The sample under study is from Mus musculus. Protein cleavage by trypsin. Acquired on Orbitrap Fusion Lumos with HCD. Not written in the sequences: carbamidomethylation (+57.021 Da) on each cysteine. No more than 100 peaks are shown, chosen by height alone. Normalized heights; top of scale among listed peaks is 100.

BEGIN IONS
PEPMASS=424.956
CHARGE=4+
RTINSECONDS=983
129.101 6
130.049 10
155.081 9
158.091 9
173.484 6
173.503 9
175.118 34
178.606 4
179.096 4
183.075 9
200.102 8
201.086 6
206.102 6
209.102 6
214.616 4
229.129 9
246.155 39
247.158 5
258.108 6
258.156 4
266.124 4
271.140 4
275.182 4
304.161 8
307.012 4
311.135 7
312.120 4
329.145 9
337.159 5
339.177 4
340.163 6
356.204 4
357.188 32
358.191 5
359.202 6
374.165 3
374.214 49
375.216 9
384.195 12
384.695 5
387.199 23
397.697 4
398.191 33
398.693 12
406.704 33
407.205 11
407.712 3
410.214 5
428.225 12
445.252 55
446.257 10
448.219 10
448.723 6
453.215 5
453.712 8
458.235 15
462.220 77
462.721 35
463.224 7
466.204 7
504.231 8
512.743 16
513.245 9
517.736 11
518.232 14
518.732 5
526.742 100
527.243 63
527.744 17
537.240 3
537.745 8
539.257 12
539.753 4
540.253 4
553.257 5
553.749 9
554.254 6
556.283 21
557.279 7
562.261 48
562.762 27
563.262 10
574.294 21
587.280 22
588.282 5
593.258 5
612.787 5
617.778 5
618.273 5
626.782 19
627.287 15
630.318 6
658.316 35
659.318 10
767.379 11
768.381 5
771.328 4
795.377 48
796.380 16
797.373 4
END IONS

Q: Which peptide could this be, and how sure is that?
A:
- RTEAEAHQEAEAQAR: very high

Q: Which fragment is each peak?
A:
ion	m/z
y1	175.118
y2	246.155
y3	374.214
y4	445.252
y5	574.294
b2	258.156
b3	387.199
b4	458.235
b5	587.280
b6	658.316
b7	795.377
b7^2+	398.191
b8^2+	462.220
b9^2+	526.742
b10^2+	562.261
b11^2+	626.782
y1-NH3	158.091
y2-NH3	229.129
y3-H2O	356.204
y3-NH3	357.188
y3-NH3^2+	179.096
y4-NH3	428.225
y4-NH3^2+	214.616
y5-H2O	556.283
b8-H2O^2+	453.215
b8-NH3^2+	453.712
b9-H2O^2+	517.736
b9-NH3^2+	518.232
b10-H2O^2+	553.257
b10-NH3^2+	553.749
b11-H2O^2+	617.778
b11-NH3^2+	618.273
a3	359.202
a6	630.318
a7	767.379
internal-EA-H2O	183.075
internal-AQ	200.102
internal-EA	201.086
internal-AH	209.102
internal-QE	258.108
internal-HQ	266.124
internal-AQA	271.140
internal-QEA-H2O	311.135
internal-QEA	329.145
internal-AHQ	337.159
internal-EAHQ	466.204
y2 M+1	247.158
y3-NH3 M+1	358.191
y3 M+1	375.216
b7^2+ M+1	398.693
y4 M+1	446.257
b8^2+ M+1	462.721
b8^2+ M+2	463.224
b9-NH3^2+ M+1	518.732
b9^2+ M+1	527.243
b9^2+ M+2	527.744
b10-NH3^2+ M+1	554.254
b10^2+ M+1	562.762
b10^2+ M+2	563.262
b5 M+1	588.282
b11^2+ M+1	627.287
b6 M+1	659.318
a7 M+1	768.381
b7 M+1	796.380

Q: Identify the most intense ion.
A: m/z 526.742 is b9^2+: the first 9 residues (RTEAEAHQE), charge 2+.